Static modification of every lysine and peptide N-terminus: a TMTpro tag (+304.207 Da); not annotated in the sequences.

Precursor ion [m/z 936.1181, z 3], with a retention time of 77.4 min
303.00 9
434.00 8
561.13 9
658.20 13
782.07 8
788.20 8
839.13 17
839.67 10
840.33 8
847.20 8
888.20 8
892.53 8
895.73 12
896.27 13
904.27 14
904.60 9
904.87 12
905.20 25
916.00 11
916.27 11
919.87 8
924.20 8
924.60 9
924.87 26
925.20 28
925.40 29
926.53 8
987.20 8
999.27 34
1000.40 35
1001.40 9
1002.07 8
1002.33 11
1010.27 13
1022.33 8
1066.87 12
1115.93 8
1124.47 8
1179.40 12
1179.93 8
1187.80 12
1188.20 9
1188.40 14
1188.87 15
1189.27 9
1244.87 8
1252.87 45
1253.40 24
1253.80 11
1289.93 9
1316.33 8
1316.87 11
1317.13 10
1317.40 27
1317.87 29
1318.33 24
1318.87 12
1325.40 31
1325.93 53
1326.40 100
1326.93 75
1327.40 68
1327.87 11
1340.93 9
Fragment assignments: 303.00: y2, 561.13: y4, 658.20: y5-NH3, 782.07: b10(2+), 788.20: y6, 839.13: b11(2+), 904.87: b12(2+), 999.27: y8, 1002.33: y16(2+), 1010.27: b14(2+), 1022.33: b6, 1066.87: b15(2+), 1188.40: b17(2+), 1252.87: b18(2+), 1316.87: b19(2+)
Potential peptides:
* EQQNAFYEILNMPNLNEEQR with a sodium ion in place of a proton (+21.982 Da) (unlocalised), probability 40%
Precursor neutral mass: 2805.332 Da

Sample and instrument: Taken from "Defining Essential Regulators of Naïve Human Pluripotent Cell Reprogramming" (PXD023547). The sample was obtained from Homo sapiens. Conditions of this sample: material: pluripotent stem cell chromatin; extract: anti-PCGF3+5 chromatin immunoprecipitation (RIME). The proteins had been digested by trypsin. Instrument: Orbitrap Fusion Lumos, CID. Fragment masses are of low resolution, good to about 0.5 m/z.